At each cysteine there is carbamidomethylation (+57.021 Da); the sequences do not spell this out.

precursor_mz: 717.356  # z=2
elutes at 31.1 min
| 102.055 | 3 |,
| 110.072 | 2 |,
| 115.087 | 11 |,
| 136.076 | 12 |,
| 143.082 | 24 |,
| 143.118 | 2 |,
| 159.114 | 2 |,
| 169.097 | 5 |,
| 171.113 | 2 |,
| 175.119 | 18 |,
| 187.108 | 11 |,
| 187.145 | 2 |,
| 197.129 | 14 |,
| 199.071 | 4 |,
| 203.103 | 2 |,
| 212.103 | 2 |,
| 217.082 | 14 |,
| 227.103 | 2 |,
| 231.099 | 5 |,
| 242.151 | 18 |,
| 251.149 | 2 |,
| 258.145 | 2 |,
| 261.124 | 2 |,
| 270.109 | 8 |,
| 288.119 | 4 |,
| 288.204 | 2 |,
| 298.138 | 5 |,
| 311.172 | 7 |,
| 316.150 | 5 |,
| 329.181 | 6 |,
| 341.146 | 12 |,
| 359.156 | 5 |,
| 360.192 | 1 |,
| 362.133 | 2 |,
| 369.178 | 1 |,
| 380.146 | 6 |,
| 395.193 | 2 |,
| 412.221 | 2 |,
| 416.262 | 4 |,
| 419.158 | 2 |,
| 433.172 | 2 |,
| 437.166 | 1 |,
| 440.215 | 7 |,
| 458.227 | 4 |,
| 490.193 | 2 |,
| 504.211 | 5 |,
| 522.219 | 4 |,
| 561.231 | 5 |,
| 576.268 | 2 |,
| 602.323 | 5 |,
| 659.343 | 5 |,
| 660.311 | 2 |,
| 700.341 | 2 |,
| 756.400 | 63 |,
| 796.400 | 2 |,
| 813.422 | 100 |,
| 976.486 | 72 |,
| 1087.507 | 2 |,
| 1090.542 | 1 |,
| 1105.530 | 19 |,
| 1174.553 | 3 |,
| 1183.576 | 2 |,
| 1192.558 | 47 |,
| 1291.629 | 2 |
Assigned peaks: 175.119 y1, 288.204 y2, 416.262 y3, 602.323 y5, 659.343 y6, 756.400 y7, 813.422 y8, 976.486 y9, 1105.530 y10, 1192.558 y11, 1291.629 y12, 143.082 b2, 242.151 b3, 329.181 b4, 458.227 b5, 796.400 y8-NH3, 1174.553 y11-H2O, 311.172 b4-H2O, 440.215 b5-H2O, 115.087 a2, 143.118 internal-AV-CO, 159.114 internal-VS-CO, 169.097 internal-VS-H2O, 171.113 internal-AV, 187.108 internal-VS, 199.071 internal-SE-H2O, 212.103 internal-GPG, 217.082 internal-SE, 258.145 internal-AVS, 298.138 internal-VSE-H2O, 316.150 internal-VSE, 341.146 internal-PGGE, 362.133 internal-SEY-H2O, 380.146 internal-SEY, 437.166 internal-SEYG, 102.055 immonium E, 136.076 immonium Y
Sequence: AAVSEYGPGGEQLR (secure)
Mods: none
Calculated monoisotopic mass: 1432.6947 Da
Share of listed intensity explained: 85%
Bond coverage: 11 of 13

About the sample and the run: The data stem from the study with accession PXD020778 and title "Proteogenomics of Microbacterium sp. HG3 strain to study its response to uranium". The material is from Microbacterium sp. Sample details: strain: HG3. The sample was digested using trypsin. MS instrument: Q Exactive HF.